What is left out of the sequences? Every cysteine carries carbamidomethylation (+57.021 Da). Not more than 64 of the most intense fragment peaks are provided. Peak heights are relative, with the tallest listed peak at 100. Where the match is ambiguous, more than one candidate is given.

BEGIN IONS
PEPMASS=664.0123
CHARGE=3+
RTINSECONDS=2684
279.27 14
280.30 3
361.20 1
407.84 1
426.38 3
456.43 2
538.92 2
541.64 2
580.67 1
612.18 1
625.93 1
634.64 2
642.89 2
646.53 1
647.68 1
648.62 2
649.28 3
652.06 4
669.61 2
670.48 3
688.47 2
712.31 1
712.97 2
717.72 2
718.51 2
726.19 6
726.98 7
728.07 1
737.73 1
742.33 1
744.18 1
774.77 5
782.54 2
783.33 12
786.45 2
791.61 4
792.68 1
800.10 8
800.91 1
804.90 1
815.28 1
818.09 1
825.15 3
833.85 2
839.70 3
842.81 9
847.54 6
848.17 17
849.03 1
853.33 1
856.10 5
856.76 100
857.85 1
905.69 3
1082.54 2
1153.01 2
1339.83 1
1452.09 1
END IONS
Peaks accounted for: 279.27 y2 +PY; 426.38 y3 +M[+15.9949]; 783.33 b16^2; 856.76 b17^2 +M[+15.9949]; 847.54 b17-H2O^2
Interpretation: IGGEFGITHGLANAILM[+15.9949]PY
Certainty: 0.85
Lower-ranked matches: none of these, probability 0.15
Molecular formula: C91H140N22O26S
Mass error: +6.1 ppm
Matched intensity: 49%
Backbone bonds with an ion: 2 of 18
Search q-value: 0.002
Species: Acetobacterium wieringae
Measured neutral mass: 1989.015 Da
Cleavage: one end was not made by the enzyme

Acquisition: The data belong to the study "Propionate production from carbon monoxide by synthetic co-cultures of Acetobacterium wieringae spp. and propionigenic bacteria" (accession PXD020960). Species listed for the study: Acetobacterium wieringae and Anaerotignum neopropionicum DSM 3847. Conditions of this sample: strain: Acetobacterium wieringae strain JM + Anaerotignum neopropionicum DSM 3847; material: cell pellet; treatment: carbon monoxide with 20 mM acetate; medium: basal medium with 1 mM formate, 0.1 g/L yeast extract, 20 mM acetate, CO/N2/CO2 (50:30:20) headspace; time: day 4; extract: SDS lysate, in-gel trypsin digest; fraction: gel slice 2. The protease used was trypsin. Precursors were fragmented using CID; instrument: LTQ Orbitrap. Low-resolution MS/MS; allow 0.5 m/z on fragment masses.